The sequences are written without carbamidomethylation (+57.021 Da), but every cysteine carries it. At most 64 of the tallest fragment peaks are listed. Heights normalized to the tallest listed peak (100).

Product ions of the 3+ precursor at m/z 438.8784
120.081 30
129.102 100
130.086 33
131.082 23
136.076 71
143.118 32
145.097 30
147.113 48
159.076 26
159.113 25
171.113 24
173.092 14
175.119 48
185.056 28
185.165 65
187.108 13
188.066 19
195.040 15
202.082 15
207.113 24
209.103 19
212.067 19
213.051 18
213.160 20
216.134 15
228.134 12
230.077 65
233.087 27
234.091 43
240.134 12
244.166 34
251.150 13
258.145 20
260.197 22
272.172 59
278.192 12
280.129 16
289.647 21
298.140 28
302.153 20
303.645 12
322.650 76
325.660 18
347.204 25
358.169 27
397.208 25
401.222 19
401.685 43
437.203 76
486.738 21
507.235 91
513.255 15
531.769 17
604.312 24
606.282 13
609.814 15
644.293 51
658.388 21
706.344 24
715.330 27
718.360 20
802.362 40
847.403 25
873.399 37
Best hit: unknown
Measured neutral mass: 1313.613 Da

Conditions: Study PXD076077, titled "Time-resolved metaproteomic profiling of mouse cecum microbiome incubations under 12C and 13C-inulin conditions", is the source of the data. Digest: trypsin. The measurements used Orbitrap Fusion as the mass spectrometer and HCD for fragmentation.